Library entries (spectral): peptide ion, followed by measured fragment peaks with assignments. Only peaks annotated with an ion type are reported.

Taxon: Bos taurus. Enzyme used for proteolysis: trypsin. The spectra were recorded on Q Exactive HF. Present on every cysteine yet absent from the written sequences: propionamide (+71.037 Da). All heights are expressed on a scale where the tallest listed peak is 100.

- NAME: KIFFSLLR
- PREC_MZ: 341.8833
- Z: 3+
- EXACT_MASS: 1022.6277
Peak m/z|intensity|label
488.316|14|y_4
401.286|21|y_3
288.203|39|y_2
227.175|26|int. LL
225.158|7|b_2-17
199.180|44|int. LL-28
175.118|20|y_1
120.081|48|immonium F
86.097|100|immonium L/I
84.081|36|immonium K-17
Conf.: very strong

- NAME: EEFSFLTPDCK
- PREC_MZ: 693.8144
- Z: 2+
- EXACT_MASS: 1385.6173
Peak m/z|intensity|label
1128.552|15|y_9
981.473|19|y_8
894.436|19|y_7
747.368|29|y_6
729.355|9|y_6-18
634.285|51|y_5
616.277|7|y_5-18
533.239|100|y_4
515.229|8|y_4-18
475.183|18|b_4-18
436.185|9|y_3
388.150|13|b_3-18
387.132|9|int. PDC
321.159|63|y_2
259.092|47|b_2
241.082|27|b_2-18
235.107|13|int. FS
231.097|33|a_2
217.097|11|int. FS-18
215.138|9|int. LT
213.088|15|int. PD
207.113|15|int. FS-28
147.113|13|y_1
130.086|8|y_1-17
129.102|12|y_1-18
120.081|95|immonium F
102.055|16|a_1
Conf.: very strong

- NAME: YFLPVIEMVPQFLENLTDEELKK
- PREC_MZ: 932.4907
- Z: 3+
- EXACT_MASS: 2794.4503
Peak m/z|intensity|label
1802.951|8|y_15
1703.878|84|y_14
1686.851|9|y_14-17
1331.693|12|y_11
1218.622|15|y_10
1187.125|15|y_20^2+ 13C
1186.616|9|y_20^2+
1089.578|17|y_9
1089.063|15|y_18^2+ 13C
1088.568|9|y_18^2+
1032.006|10|y_17^2+
975.531|6|y_8
901.972|8|y_15^2+
862.446|18|y_7
852.445|51|y_14^2+
843.935|8|y_14-17^2+
761.399|6|y_6
669.365|36|int. PVIEMV
646.373|9|y_5
570.294|34|int. PVIEM
473.240|7|int. VIEM
439.255|23|int. PVIE
424.228|7|b_3
374.172|15|int. IEM
373.186|6|int. PQF
311.138|100|b_2
310.213|23|int. LPV
283.144|96|a_2
261.090|6|int. EM
243.132|16|int. IE
226.118|12|int. PQ
215.139|7|int. LT
197.128|34|int. PV
Conf.: very strong

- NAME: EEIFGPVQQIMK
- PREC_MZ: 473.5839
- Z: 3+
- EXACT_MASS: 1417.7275
Peak m/z|intensity|label
746.427|19|y_6
647.355|42|y_5
630.330|38|y_5-17
576.262|28|b_5
558.255|15|b_5-18
519.292|10|y_4
502.266|10|y_4-17
422.240|25|y_7^2+
413.727|10|y_7-17^2+
391.236|13|y_3
370.210|12|int. QQI
354.167|17|b_3-18
325.187|15|int. PVQ
278.153|26|y_2
259.092|20|b_2
257.123|10|int. QQ
241.081|18|b_2-18
197.129|18|int. PV
169.133|23|int. PV-28
155.081|20|int. GP
147.113|42|y_1
130.086|27|y_1-17
129.102|28|y_1-18
120.081|100|immonium F
102.056|10|a_1
101.071|17|immonium Q
Conf.: very strong

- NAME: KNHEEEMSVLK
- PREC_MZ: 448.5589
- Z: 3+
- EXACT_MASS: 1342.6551
Peak m/z|intensity|label
985.388|9|b_8
706.372|10|y_6
599.766|8|y_10-17^2+
577.331|12|y_5
493.205|13|b_8^2+
484.694|13|b_8-17^2+
446.294|12|y_4
442.883|13|precursor-17^3+
380.204|7|b_3
375.662|11|b_6-17^2+
363.178|13|b_3-17
319.645|7|b_5^2+
311.133|12|b_5-17^2+
260.198|28|y_2
252.109|7|int. NH
187.106|7|int. SV
159.113|9|int. SV-28
147.112|63|y_1
130.086|39|y_1-17
129.102|100|y_1-18
110.071|22|immonium H
104.053|24|immonium M
102.055|26|immonium E
Conf.: very strong